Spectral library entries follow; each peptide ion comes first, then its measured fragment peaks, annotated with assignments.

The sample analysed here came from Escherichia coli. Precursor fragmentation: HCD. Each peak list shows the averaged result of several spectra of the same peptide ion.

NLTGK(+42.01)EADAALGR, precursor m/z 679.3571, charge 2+
110.07	49	?
120.08	33	?
126.09	447	immonium K(ac)-NH3
129.10	106	?
136.08	48	?
141.10	53	?
143.12	68	immonium K(ac)
155.12	123	?
158.09	34	y(1)-NH3
159.08	21	internal TG
175.12	156	y(1)
176.10	38	?
183.11	164	?
200.14	999	a(2)
211.11	116	b(2)-NH3
215.14	39	internal LT
228.13	550	b(2)
232.14	230	y(2)
267.14	55	?
270.14	27	?
282.14	27	internal K(+42.01)E-H2O
299.17	39	?
300.15	40	internal K(+42.01)E
301.79	154	?
311.17	107	b(3)-H2O
312.15	52	b(3)-NH3
329.18	299	b(3)
345.22	120	y(3)
357.18	33	internal GK(+42.01)E
368.19	26	b(4)-H2O
416.26	127	y(4)
458.22	40	internal TGK(+42.01)E
487.30	379	y(5)
602.32	215	y(6)
673.36	423	y(7)
784.39	68	y(8)-H2O
802.40	574	y(8)
972.51	136	y(9)
1029.53	557	y(10)
1130.58	514	y(11)
Confidence: 0.99

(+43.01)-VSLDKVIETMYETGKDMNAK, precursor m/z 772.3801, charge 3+
102.06	109	immonium E
104.05	295	immonium M
115.09	397	a(1)
120.08	179	?
129.10	623	y(1)-H2O
130.09	145	y(1)-NH3
136.08	999	immonium Y
143.08	306	b(1)
147.11	244	y(1)
157.10	219	?
159.09	175	?
173.13	168	?
175.12	155	?
188.07	106	?
201.12	120	y(2)-NH3
218.15	154	y(2)
226.12	121	?
228.13	244	?
230.11	240	b(2)
244.13	189	internal DK
293.11	121	internal YE
302.57	188	?
316.15	130	internal SLD
325.19	129	b(3)-H2O
432.71	202	y(8)++
463.23	237	y(4)
578.26	211	y(5)
578.77	153	y(10)++
685.39	182	b(6)
763.38	370	y(7)
785.44	139	?
815.88	185	y(14)++
864.42	584	y(8)
886.49	169	?
975.46	124	y(9)-H2O
986.97	135	y(17)++
993.46	387	y(9)
1017.53	114	?
1156.53	407	y(10)
1168.50	137	?
Confidence: 0.99

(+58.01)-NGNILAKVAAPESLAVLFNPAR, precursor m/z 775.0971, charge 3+
175.12	246	y(1)
201.12	124	internal SL
282.14	115	?
287.10	186	?
296.12	314	internal PES-H2O
314.13	226	internal PES
326.18	113	y(3)-NH3
343.21	188	y(3)
365.14	157	?
383.16	112	?
400.18	119	?
457.25	296	y(4)
598.82	112	?
604.32	999	y(5)
653.34	178	b(13)-H2O++
662.35	134	b(13)++
709.89	111	b(14)-H2O++
717.40	927	y(6)
719.40	154	y(14)-H2O++
754.41	120	b(15)++
754.91	131	b(15)++ isotope
769.42	122	b(7)
793.42	145	?
813.53	257	?
816.47	838	y(7)
868.49	164	b(8)
887.51	739	y(8)
908.44	121	?
912.59	219	?
938.46	155	?
939.52	332	b(9)
966.61	398	?
979.48	152	?
1010.56	615	b(10)
1053.64	250	?
1087.63	173	y(10)
1092.56	117	?
1196.63	133	?
1221.61	160	?
1313.72	209	y(12)
Confidence: 0.98

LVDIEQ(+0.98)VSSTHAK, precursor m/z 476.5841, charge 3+
101.07	78	?
102.06	198	immonium E
110.07	190	immonium H
120.08	560	?
129.10	509	y(1)-H2O
130.09	134	y(1)-NH3
136.08	158	?
141.10	50	?
143.12	61	?
147.11	202	y(1)
157.13	60	?
173.13	113	?
175.12	128	?
183.11	79	?
185.16	999	a(2)
186.12	88	?
187.14	48	?
191.12	280	?
201.12	921	y(2)-NH3
207.11	77	?
213.16	246	b(2)
215.10	53	internal VD
215.14	85	internal IE-CO
218.15	69	y(2)
235.11	46	?
241.08	45	internal EQ(+0.98)-H2O
243.13	76	internal IE
259.09	137	internal EQ(+0.98)
328.19	169	b(3)
355.21	119	y(3)
372.18	42	internal IEQ(+0.98)
456.25	62	y(4)
484.21	58	?
487.20	92	internal DIEQ(+0.98)
543.29	143	y(5)
630.32	602	y(6)
729.39	219	y(7)
858.43	155	y(8)
969.47	51	y(9)-H2O
987.47	170	y(9)
Confidence: 0.99